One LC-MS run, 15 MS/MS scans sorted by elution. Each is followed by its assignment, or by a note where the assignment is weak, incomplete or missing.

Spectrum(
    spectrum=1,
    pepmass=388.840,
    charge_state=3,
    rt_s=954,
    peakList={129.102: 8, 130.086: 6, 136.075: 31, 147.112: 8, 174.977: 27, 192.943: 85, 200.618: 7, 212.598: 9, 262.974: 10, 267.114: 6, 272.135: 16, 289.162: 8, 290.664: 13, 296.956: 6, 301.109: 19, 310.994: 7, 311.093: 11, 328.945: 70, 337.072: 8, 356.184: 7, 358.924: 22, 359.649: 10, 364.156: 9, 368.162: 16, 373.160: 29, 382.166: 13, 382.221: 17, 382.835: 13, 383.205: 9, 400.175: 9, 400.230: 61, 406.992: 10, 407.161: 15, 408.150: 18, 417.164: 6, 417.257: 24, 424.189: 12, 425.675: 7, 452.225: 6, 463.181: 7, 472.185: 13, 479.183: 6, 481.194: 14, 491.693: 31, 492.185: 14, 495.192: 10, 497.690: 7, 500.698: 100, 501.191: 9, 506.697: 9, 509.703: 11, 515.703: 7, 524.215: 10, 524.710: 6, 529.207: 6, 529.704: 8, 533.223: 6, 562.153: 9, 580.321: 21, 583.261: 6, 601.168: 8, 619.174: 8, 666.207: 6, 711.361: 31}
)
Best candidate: VSQDMYNRK plus an aluminium ion in place of three protons (+23.958 Da), site not determined - good
Ion assignments:
147.112 y1 +K
417.257 y3 +NR
580.321 y4 +Y
290.664 y4 2+
711.361 y5 +M
356.184 y5 2+
425.675 y6 2+ +D[+23.9581]
533.223 y8 2+ +SQ
509.703 b8 2+
129.102 y1-H2O
130.086 y1-NH3
400.230 y3-NH3
200.618 y3-NH3 2+
417.164 y6-NH3 2+
481.194 y7-NH3 2+
524.215 y8-H2O 2+
524.710 y8-NH3 2+
500.698 b8-H2O 2+
501.191 b8-NH3 2+
382.835 precursor-H2O 3+
562.153 int(QD[+23.9581]MY)
136.075 Y immonium

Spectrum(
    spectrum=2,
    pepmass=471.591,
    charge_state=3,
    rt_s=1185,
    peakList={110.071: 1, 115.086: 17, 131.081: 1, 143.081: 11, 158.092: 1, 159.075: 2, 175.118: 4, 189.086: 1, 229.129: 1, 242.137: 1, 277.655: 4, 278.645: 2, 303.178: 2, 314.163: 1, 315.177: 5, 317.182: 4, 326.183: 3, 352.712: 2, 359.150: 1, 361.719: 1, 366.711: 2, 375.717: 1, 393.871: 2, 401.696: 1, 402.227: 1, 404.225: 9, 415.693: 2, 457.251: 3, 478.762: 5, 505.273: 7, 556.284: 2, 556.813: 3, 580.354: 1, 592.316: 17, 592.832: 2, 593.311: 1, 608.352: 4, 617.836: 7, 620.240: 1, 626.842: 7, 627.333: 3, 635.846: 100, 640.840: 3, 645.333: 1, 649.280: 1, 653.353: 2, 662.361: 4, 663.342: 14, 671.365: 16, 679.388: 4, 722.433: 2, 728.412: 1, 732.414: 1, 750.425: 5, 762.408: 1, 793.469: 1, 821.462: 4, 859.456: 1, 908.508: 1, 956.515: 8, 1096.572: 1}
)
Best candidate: AASARPPVASTSAAR - firm
Ion assignments:
175.118 y1 +R
404.225 y4 +SAA
505.273 y5 +T
663.342 y7 +AS
762.408 y8 +V
859.456 y9 +P
956.515 y10 +P
478.762 y10 2+
556.813 y11 2+ +R
635.846 y13 2+ +SA
671.365 y14 2+ +A
143.081 b2 +AA
457.251 b5 +SAR
229.129 b5 2+
277.655 b6 2+ +P
326.183 b7 2+ +P
750.425 b8 +V
375.717 b8 2+
821.462 b9 +A
1096.572 b12 +STS
158.092 y1-NH3
645.333 y7-H2O
626.842 y13-H2O 2+
627.333 y13-NH3 2+
662.361 y14-H2O 2+
732.414 b8-H2O
366.711 b8-H2O 2+
402.227 b9-H2O 2+
115.086 a2
722.433 a8
793.469 a9
131.081 int(AS-CO)
159.075 int(AS)
189.086 int(ST)
315.177 int(SAR)

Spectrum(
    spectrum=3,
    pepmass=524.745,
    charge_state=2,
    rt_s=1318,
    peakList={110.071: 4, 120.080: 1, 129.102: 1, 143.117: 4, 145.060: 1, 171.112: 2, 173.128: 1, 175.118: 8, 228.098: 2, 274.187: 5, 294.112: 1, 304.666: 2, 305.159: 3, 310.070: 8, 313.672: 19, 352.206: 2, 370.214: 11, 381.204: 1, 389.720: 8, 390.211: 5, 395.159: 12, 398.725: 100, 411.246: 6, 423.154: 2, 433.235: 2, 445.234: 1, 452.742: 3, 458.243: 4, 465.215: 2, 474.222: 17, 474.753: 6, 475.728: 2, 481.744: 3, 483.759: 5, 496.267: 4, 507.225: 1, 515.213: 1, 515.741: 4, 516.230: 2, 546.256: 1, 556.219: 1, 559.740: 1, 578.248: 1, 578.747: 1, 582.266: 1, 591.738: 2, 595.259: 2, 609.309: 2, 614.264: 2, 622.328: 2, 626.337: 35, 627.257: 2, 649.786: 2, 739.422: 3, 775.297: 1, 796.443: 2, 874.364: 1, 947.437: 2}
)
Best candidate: TC[+47.9847]GLTNHVR - good
Ion assignments:
175.118 y1 +R
274.187 y2 +V
411.246 y3 +H
626.337 y5 +TN
313.672 y5 2+
739.422 y6 +L
370.214 y6 2+
796.443 y7 +G
398.725 y7 2+
947.437 y8 +C[+47.9847]
474.222 y8 2+
310.070 b3 +TC[+47.9847]G
423.154 b4 +L
775.297 b7 +TNH
874.364 b8 +V
609.309 y5-NH3
304.666 y5-H2O 2+
305.159 y5-NH3 2+
389.720 y7-H2O 2+
390.211 y7-NH3 2+
465.215 y8-H2O 2+
395.159 a4
515.741 precursor-H2O 2+
516.230 precursor-NH3 2+
143.117 int(GL-CO)
171.112 int(GL)
110.071 H immonium

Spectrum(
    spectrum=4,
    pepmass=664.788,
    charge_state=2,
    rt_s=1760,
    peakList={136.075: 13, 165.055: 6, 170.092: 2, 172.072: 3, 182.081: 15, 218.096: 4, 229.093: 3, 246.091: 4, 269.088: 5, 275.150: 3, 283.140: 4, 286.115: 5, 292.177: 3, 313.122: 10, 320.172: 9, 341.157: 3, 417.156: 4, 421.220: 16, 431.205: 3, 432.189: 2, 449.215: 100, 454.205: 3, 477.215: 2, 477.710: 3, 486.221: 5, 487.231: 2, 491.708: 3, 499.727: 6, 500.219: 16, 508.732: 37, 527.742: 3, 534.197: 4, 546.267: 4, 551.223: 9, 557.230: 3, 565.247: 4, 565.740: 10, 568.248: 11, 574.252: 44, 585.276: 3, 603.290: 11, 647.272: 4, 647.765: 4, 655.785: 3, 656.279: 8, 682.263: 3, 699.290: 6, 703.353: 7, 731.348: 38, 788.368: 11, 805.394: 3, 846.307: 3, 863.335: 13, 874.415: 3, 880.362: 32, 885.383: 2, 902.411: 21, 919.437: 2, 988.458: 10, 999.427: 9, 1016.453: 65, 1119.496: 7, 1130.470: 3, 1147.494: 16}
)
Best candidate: RYEPGQGNNMY - firm
Ion assignments:
182.081 y1 +Y
313.122 y2 +M
880.362 y8
320.172 b2 +RY
449.215 b3 +E
546.267 b4 +P
603.290 b5 +G
731.348 b6 +Q
788.368 b7 +G
902.411 b8 +N
1016.453 b9 +N
508.732 b9 2+
1147.494 b10 +M
574.252 b10 2+
863.335 y8-NH3
431.205 b3-H2O
432.189 b3-NH3
585.276 b5-H2O
885.383 b8-NH3
999.427 b9-NH3
499.727 b9-H2O 2+
500.219 b9-NH3 2+
1130.470 b10-NH3
565.247 b10-H2O 2+
565.740 b10-NH3 2+
292.177 a2
421.220 a3
703.353 a6
874.415 a8
988.458 a9
1119.496 a10
655.785 precursor-H2O 2+
656.279 precursor-NH3 2+
172.072 int(GN)
218.096 int(NM-CO)
229.093 int(NN)
246.091 int(NM)
283.140 int(PGQ)
286.115 int(GNN)
417.156 int(GNNM)
454.205 int(PGQGN)
568.248 int(PGQGNN)
136.075 Y immonium

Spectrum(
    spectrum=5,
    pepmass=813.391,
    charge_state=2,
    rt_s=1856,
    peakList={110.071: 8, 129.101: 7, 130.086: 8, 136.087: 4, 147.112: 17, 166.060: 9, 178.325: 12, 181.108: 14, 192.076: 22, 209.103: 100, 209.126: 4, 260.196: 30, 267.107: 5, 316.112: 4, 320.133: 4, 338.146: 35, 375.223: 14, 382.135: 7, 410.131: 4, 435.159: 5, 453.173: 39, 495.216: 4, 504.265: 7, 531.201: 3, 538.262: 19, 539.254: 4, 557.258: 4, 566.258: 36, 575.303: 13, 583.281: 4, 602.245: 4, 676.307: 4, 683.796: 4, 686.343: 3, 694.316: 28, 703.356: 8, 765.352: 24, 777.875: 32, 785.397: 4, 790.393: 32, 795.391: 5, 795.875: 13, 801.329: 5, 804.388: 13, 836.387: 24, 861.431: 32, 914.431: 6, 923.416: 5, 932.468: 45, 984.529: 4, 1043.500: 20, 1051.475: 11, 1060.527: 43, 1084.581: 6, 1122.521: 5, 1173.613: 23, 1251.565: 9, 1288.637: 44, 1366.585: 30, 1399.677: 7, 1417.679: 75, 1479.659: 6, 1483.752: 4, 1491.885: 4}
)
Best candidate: AHEDIQAASQAQ[+0.9840]DIK - firm
Ion assignments:
147.112 y1 +K
260.196 y2 +I
375.223 y3 +D
504.265 y4 +Q[+0.9840]
575.303 y5 +A
703.356 y6 +Q
790.393 y7 +S
861.431 y8 +A
932.468 y9 +A
1060.527 y10 +Q
1173.613 y11 +I
1288.637 y12 +D
1417.679 y13 +E
777.875 y14 2+ +H
209.103 b2 +AH
338.146 b3 +E
453.173 b4 +D
566.258 b5 +I
694.316 b6 +Q
765.352 b7 +A
836.387 b8 +A
923.416 b9 +S
1051.475 b10 +Q
1122.521 b11 +A
1251.565 b12 +Q[+0.9840]
1366.585 b13 +D
683.796 b13 2+
1479.659 b14 +I
129.101 y1-H2O
130.086 y1-NH3
686.343 y6-NH3
1043.500 y10-NH3
1399.677 y13-H2O
320.133 b3-H2O
435.159 b4-H2O
676.307 b6-H2O
181.108 a2
538.262 a5
804.388 precursor-H2O 2+
267.107 int(HE)
316.112 int(AQ[+0.9840]D)
382.135 int(HED)
495.216 int(HEDI)
110.071 H immonium

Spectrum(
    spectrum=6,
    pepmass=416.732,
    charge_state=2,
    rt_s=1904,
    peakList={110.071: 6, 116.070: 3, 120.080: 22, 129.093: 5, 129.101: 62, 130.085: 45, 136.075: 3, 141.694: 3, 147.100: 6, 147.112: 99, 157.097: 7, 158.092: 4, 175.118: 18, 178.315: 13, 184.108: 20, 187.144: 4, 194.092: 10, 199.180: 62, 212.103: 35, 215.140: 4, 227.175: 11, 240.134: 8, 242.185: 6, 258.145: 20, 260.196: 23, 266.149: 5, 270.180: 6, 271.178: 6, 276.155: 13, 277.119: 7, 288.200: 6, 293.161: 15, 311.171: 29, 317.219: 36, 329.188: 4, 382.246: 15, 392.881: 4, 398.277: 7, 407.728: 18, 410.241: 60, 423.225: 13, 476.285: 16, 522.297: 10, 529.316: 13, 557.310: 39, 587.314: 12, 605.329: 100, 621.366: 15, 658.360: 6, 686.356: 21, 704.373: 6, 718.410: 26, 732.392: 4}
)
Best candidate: QT[-18.0106]VVFEK - good
Ion assignments:
147.112 y1 +K
276.155 y2 +E
423.225 y3 +F
522.297 y4 +V
621.366 y5 +V
212.103 b2 +QT[-18.0106]
311.171 b3 +V
410.241 b4 +V
557.310 b5 +F
686.356 b6 +E
129.101 y1-H2O
130.085 y1-NH3
258.145 y2-H2O
194.092 b2-H2O
293.161 b3-H2O
184.108 a2
382.246 a4
529.316 a5
658.360 a6
407.728 precursor-H2O 2+
277.119 int(FE)
120.080 F immonium

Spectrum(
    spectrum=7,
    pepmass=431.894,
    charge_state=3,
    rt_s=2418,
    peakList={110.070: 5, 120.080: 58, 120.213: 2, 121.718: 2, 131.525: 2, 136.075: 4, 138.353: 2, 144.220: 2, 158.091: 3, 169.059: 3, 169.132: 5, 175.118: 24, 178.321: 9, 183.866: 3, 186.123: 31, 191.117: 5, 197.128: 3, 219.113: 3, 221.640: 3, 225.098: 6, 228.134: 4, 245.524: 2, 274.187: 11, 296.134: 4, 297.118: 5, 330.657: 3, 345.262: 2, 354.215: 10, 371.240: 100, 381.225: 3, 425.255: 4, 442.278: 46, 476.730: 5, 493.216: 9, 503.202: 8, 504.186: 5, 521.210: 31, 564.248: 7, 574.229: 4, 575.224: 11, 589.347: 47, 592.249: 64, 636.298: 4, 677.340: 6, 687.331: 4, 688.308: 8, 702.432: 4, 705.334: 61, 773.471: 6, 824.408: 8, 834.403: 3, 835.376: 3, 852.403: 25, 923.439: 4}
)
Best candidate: [-18.0106]-EGQSHALFAPVR - fair
Ion assignments:
175.118 y1 +R
274.187 y2 +V
371.240 y3 +P
186.123 y3 2+
442.278 y4 +A
221.640 y4 2+
589.347 y5 +F
702.432 y6 +L
773.471 y7 +A
169.059 b2 +[-18.0106]-EG
297.118 b3 +Q
521.210 b5 +SH
592.249 b6 +A
705.334 b7 +L
852.403 b8 +F
923.439 b9 +A
158.091 y1-NH3
354.215 y3-NH3
425.255 y4-NH3
503.202 b5-H2O
504.186 b5-NH3
574.229 b6-H2O
575.224 b6-NH3
687.331 b7-H2O
688.308 b7-NH3
834.403 b8-H2O
835.376 b8-NH3
493.216 a5
677.340 a7
824.408 a8
169.132 int(PV-CO)
191.117 int(FA-CO)
197.128 int(PV)
219.113 int(FA)
225.098 int(SH)
296.134 int(SHA)
110.070 H immonium
120.080 F immonium

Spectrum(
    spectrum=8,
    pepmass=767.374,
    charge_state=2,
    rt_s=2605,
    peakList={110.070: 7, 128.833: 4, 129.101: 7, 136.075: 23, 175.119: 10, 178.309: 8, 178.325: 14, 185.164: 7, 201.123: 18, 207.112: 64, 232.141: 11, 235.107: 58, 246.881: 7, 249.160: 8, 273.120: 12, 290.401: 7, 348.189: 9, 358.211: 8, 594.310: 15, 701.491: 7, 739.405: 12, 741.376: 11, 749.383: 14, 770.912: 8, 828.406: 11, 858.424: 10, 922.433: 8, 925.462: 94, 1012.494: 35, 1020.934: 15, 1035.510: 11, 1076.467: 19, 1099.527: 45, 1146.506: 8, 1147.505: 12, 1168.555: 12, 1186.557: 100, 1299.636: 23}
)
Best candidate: AYISSSPSFSTSATK - firm
Ion assignments:
594.310 y6
741.376 y7 +F
828.406 y8 +S
925.462 y9 +P
1012.494 y10 +S
1099.527 y11 +S
1186.557 y12 +S
1299.636 y13 +I
235.107 b2 +AY
348.189 b3 +I
129.101 y1-H2O
1168.555 y12-H2O
922.433 b9-H2O
207.112 a2
201.123 int(IS)
136.075 Y immonium

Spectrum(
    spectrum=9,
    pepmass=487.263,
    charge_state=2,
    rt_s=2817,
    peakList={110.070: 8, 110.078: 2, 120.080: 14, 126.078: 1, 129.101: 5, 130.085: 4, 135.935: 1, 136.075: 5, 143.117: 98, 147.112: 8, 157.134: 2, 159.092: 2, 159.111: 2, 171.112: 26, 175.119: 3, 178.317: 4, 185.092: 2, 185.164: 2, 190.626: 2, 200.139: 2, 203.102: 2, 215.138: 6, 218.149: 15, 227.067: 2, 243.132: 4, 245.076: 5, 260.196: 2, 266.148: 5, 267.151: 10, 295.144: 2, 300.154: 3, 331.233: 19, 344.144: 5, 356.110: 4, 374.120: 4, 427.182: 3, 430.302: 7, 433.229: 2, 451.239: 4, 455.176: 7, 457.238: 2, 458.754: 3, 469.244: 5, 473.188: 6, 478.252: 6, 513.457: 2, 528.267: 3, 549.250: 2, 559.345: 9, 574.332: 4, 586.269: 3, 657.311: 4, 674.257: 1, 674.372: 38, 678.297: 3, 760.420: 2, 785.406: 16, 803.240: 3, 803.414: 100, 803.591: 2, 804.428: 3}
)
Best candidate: GLEDEVLAK - firm
Ion assignments:
147.112 y1 +K
218.149 y2 +A
331.233 y3 +L
430.302 y4 +V
559.345 y5 +E
674.372 y6 +D
803.414 y7 +E
458.754 y8 2+ +L
171.112 b2 +GL
300.154 b3 +E
129.101 y1-H2O
130.085 y1-NH3
200.139 y2-H2O
785.406 y7-H2O
143.117 a2
478.252 precursor-H2O 2+
215.138 int(LE-CO)
227.067 int(ED-H2O)
243.132 int(LE)
245.076 int(ED)
344.144 int(DEV)
356.110 int(EDE-H2O)
374.120 int(EDE)
473.188 int(EDEV)

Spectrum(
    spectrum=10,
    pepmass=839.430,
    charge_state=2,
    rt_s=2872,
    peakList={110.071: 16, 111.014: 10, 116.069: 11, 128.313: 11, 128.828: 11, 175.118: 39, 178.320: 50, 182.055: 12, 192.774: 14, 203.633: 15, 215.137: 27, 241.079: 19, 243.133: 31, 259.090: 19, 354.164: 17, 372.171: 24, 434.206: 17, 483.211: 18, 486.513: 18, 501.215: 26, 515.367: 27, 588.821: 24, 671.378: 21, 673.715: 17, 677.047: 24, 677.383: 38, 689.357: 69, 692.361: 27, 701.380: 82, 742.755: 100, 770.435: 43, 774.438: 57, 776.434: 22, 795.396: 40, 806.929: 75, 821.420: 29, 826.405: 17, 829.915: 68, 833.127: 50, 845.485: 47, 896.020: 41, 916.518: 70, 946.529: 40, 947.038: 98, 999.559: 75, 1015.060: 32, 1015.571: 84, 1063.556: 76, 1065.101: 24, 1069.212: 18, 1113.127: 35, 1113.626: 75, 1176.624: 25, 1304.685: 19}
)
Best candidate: ELEEIM[+15.9949]AASGDVIRK at M+1 - firm
Ion assignments:
515.367 y4
774.438 y7 +SGD
845.485 y8 +A
916.518 y9 +A
1063.556 y10 +M[+15.9949]
1176.624 y11 +I
588.821 y11 2+
243.133 b2 +EL
372.171 b3 +E
501.215 b4 +E
999.559 y10-CH4SO
354.164 b3-H2O
483.211 b4-H2O
215.137 a2
806.929 precursor-CH4SO 2+
829.915 precursor-H2O 2+

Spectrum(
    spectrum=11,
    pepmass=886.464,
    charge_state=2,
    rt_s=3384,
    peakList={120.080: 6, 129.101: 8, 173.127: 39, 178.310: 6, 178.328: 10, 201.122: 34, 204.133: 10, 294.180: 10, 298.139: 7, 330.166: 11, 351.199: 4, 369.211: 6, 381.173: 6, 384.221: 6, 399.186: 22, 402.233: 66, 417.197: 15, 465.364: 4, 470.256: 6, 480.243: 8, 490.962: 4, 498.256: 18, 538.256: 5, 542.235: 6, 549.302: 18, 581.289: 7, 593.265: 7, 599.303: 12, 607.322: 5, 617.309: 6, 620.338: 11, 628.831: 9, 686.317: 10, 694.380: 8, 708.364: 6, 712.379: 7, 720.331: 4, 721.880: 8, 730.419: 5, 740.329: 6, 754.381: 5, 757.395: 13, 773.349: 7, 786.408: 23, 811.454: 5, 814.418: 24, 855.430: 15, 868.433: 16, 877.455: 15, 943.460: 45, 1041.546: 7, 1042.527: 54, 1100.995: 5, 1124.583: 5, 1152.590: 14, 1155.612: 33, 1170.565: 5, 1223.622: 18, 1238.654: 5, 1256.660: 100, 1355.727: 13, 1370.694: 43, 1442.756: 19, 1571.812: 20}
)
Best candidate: TVESVTLVEGHAFPTGK - firm
Ion assignments:
204.133 y2 +GK
402.233 y4 +PT
549.302 y5 +F
620.338 y6 +A
757.395 y7 +H
814.418 y8 +G
943.460 y9 +E
1042.527 y10 +V
1155.612 y11 +L
1256.660 y12 +T
628.831 y12 2+
1355.727 y13 +V
1442.756 y14 +S
721.880 y14 2+
1571.812 y15 +E
786.408 y15 2+
201.122 b2 +TV
330.166 b3 +E
417.197 b4 +S
617.309 b6 +VT
1152.590 b11
1223.622 b12 +A
1370.694 b13 +F
129.101 y1-H2O
384.221 y4-H2O
1238.654 y12-H2O
399.186 b4-H2O
498.256 b5-H2O
599.303 b6-H2O
712.379 b7-H2O
811.454 b8-H2O
173.127 a2
877.455 precursor-H2O 2+
120.080 F immonium

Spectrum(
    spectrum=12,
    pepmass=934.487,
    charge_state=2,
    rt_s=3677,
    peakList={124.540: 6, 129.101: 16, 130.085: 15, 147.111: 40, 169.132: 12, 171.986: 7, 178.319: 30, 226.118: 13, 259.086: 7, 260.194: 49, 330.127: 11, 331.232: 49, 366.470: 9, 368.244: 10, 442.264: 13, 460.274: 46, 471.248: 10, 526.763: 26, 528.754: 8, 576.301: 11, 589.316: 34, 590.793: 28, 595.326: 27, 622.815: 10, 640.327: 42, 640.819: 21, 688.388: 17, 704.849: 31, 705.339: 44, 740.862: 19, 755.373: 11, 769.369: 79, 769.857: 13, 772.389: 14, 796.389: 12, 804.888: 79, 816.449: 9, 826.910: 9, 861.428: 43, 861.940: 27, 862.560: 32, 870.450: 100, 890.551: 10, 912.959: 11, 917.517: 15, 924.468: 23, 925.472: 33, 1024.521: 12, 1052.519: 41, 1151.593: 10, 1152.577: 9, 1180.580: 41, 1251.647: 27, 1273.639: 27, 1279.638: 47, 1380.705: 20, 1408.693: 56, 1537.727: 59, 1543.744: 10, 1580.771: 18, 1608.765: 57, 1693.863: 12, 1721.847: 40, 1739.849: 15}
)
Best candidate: GAPVGGRPTMQQVEEALK - firm
Ion assignments:
147.111 y1 +K
260.194 y2 +L
331.232 y3 +A
460.274 y4 +E
589.316 y5 +E
688.388 y6 +V
816.449 y7 +Q
1273.639 y11
772.389 y14 2+ +GGR
870.450 y16 2+ +PV
226.118 b3 +GAP
595.326 b7
924.468 b10 +PTM
1052.519 b11 +Q
526.763 b11 2+
1180.580 b12 +Q
590.793 b12 2+
1279.638 b13 +V
640.327 b13 2+
1408.693 b14 +E
704.849 b14 2+
1537.727 b15 +E
769.369 b15 2+
1608.765 b16 +A
804.888 b16 2+
1721.847 b17 +L
861.428 b17 2+
129.101 y1-H2O
130.085 y1-NH3
442.264 y4-H2O
861.940 y16-NH3 2+
1024.521 a11
1251.647 a13
1580.771 a16
1693.863 a17
925.472 precursor-H2O 2+
330.127 int(EEA)

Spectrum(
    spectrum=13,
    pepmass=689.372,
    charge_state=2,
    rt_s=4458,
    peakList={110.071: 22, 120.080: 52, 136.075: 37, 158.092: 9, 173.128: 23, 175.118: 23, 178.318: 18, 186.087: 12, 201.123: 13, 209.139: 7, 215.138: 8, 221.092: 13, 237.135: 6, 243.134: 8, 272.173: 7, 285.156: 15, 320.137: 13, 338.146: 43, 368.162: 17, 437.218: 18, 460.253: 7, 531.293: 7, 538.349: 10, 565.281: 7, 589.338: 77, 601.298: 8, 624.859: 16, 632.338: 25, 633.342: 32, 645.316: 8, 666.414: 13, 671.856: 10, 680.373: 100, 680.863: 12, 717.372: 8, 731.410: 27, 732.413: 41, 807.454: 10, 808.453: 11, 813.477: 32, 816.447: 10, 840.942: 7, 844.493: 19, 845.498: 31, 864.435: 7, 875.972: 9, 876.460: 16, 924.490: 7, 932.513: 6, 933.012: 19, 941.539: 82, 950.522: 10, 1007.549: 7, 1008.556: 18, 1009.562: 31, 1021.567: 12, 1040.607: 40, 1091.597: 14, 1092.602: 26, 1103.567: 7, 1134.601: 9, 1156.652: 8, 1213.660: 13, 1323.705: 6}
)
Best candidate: EAHVQFQHILR - firm
Ion assignments:
175.118 y1 +R
538.349 y4 +HIL
666.414 y5 +Q
813.477 y6 +F
941.539 y7 +Q
1040.607 y8 +V
589.338 y9 2+ +H
624.859 y10 2+ +A
338.146 b3 +EAH
437.218 b4 +V
565.281 b5 +Q
158.092 y1-NH3
320.137 b3-H2O
680.373 precursor-H2O 2+
680.863 precursor-NH3 2+
237.135 int(HV)
110.071 H immonium
120.080 F immonium

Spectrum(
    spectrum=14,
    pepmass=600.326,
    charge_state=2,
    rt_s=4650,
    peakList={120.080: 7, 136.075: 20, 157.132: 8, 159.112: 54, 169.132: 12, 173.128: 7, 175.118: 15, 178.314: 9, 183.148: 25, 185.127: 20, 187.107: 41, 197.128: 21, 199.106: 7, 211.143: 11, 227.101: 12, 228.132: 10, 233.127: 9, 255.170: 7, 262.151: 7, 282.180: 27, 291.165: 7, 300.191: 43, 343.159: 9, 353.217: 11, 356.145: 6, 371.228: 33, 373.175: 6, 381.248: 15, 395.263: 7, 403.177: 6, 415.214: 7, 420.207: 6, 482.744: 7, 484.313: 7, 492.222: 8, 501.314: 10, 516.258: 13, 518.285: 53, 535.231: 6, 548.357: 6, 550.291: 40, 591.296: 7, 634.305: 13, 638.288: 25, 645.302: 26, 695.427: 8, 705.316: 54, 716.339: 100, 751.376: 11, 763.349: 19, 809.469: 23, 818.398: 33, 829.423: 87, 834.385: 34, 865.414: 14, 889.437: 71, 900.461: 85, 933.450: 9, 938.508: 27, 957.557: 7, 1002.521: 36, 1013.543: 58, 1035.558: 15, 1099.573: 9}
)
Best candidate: SVLAIAEIC[+125.0477]R - firm
Ion assignments:
175.118 y1 +R
403.177 y2 +C[+125.0477]
516.258 y3 +I
645.302 y4 +E
716.339 y5 +A
829.423 y6 +I
415.214 y6 2+
900.461 y7 +A
1013.543 y8 +L
187.107 b2 +SV
300.191 b3 +L
371.228 b4 +A
484.313 b5 +I
282.180 b3-H2O
353.217 b4-H2O
159.112 a2
157.132 int(LA-CO)
185.127 int(LA)

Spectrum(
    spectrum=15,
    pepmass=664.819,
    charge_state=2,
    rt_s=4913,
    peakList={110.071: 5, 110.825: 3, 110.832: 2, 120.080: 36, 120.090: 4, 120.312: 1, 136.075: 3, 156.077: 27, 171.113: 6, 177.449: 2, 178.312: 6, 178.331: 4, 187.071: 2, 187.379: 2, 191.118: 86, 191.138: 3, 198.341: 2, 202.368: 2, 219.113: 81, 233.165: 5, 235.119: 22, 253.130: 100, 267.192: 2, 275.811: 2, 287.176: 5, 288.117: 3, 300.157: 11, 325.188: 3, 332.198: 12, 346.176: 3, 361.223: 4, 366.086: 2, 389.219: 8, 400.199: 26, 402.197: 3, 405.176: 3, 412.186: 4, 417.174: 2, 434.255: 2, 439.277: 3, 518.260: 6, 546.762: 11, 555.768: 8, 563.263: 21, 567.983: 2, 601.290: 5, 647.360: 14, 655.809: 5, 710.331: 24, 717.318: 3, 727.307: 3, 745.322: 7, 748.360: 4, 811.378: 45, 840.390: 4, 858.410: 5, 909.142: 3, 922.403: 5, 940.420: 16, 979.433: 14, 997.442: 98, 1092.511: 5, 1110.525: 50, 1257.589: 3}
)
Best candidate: AFLGETFYFPH - firm
Ion assignments:
156.077 y1 +H
253.130 y2 +P
400.199 y3 +F
563.263 y4 +Y
710.331 y5 +F
811.378 y6 +T
940.420 y7 +E
997.442 y8 +G
1110.525 y9 +L
555.768 y9 2+
1257.589 y10 +F
219.113 b2 +AF
332.198 b3 +L
389.219 b4 +G
518.260 b5 +E
235.119 y2-H2O
922.403 y7-H2O
979.433 y8-H2O
1092.511 y9-H2O
546.762 y9-H2O 2+
748.360 b7-H2O
191.118 a2
361.223 a4
655.809 precursor-H2O 2+
171.113 int(LG)
187.071 int(GE)
288.117 int(GET)
300.157 int(LGE)
412.186 int(TFY)
110.071 H immonium
120.080 F immonium
136.075 Y immonium

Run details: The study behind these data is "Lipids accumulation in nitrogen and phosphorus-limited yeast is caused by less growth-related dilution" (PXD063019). Species listed for the study: Yarrowia lipolytica and Rhodotorula toruloides. Conditions of this sample: strain: IFO0880; material: cells; method: label-free data-dependent acquisition, Orbitrap Fusion Lumos. Protein digestion was performed with trypsin. The peptide ions were fragmented by HCD.